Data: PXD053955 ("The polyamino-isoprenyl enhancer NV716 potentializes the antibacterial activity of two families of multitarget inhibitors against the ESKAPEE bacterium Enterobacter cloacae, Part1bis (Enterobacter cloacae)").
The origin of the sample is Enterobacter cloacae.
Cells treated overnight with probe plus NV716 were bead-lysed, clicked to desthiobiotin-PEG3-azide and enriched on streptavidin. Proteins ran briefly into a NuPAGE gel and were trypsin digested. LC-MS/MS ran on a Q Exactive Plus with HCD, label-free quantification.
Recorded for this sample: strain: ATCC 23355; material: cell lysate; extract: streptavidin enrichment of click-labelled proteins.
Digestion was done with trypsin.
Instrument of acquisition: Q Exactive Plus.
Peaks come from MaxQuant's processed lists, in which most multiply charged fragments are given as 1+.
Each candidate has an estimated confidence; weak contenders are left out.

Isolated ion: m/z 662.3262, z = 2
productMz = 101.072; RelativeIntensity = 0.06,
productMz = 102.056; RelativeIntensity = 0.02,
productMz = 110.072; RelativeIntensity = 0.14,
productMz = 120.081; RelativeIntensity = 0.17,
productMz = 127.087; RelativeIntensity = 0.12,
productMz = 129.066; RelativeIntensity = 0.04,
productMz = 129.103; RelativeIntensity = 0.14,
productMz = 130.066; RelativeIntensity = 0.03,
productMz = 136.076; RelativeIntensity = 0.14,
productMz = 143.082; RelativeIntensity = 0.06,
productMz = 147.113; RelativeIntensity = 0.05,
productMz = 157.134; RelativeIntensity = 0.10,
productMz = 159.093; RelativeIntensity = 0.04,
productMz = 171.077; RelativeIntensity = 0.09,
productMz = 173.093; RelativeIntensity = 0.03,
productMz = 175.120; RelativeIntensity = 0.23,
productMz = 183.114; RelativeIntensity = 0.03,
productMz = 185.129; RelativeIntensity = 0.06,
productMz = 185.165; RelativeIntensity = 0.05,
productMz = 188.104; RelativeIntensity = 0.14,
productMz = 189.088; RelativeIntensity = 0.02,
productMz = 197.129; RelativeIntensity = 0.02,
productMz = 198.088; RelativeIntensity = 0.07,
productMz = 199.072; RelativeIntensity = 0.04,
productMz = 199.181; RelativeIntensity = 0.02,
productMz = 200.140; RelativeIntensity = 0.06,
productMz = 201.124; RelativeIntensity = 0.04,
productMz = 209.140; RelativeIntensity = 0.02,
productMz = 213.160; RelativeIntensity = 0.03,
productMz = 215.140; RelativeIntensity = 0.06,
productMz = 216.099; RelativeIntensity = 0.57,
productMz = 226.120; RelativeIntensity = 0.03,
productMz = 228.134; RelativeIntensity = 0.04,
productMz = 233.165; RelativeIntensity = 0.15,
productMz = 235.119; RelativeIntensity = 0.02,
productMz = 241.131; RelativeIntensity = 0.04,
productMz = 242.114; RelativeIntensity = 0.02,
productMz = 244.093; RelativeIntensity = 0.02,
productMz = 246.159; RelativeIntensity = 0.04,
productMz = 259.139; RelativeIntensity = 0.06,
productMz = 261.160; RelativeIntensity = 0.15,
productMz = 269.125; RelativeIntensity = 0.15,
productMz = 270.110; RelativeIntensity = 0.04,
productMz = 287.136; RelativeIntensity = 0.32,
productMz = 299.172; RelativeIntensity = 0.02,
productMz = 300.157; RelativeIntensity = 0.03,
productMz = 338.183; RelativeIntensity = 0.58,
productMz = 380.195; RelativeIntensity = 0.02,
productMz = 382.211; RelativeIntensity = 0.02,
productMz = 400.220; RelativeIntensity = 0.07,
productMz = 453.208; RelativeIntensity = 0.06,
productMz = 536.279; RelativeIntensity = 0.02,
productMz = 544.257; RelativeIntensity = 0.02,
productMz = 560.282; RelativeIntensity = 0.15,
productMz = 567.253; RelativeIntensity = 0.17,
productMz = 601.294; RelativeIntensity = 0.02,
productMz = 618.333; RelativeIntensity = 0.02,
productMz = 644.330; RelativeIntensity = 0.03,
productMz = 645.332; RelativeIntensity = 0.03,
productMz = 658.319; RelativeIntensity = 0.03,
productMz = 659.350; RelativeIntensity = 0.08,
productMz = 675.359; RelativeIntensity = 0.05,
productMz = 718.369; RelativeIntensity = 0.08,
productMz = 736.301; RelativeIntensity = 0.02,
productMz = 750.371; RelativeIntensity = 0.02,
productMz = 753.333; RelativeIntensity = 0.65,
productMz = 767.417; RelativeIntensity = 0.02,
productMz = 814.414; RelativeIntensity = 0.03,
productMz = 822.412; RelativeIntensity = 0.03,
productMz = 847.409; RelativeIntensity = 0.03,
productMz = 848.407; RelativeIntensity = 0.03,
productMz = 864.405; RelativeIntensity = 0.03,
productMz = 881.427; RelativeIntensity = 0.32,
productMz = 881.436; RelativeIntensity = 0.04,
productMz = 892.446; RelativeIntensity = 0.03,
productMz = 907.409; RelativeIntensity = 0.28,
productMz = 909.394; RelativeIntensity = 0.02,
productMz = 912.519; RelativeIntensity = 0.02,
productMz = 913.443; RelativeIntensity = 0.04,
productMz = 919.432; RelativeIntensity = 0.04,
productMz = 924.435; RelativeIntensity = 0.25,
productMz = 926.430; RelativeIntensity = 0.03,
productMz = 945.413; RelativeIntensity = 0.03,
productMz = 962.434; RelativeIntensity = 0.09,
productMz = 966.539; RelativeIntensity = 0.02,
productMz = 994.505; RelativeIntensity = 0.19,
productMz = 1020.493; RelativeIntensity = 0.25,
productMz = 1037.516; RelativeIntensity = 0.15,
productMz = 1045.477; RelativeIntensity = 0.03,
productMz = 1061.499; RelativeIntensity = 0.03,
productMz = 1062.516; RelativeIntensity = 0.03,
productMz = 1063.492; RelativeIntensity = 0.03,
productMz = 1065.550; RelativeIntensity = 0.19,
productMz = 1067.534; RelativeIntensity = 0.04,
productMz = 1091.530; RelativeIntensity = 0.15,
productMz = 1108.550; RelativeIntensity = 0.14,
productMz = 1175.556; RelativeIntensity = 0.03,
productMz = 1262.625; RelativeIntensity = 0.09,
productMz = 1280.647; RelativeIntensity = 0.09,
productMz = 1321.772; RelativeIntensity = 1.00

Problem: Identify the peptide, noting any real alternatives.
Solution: NTAIK[+43.0058]WNDYR [strong]

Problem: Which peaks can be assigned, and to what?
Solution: 136.08 [imm Y], 157.13 [internal AI-CO], 159.09 [imm W], 173.09 [internal TA], 175.12 [y(1)], 185.13 [internal AI], 188.10 [a(2)], 198.09 [b(2)-H2O], 199.07 [b(2)-NH3], 216.10 [b(2)], 259.14 [a(3)], 269.13 [b(3)-H2O], 270.11 [b(3)-NH3], 287.14 [b(3)], 338.18 [y(2)], 382.21 [b(4)-H2O], 400.22 [b(4)], 453.21 [y(3)], 567.25 [y(4)], 736.30 [y(5)-NH3], 753.33 [y(5)], 907.41 [y(6)-NH3], 924.44 [y(6)], 1020.49 [y(7)-NH3], 1037.52 [y(7)], 1091.53 [y(8)-NH3], 1108.55 [y(8)]

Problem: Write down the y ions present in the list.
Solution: y1, y2, y3, y4, y5, y6, y7 and y8.

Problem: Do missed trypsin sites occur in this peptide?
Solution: There are none.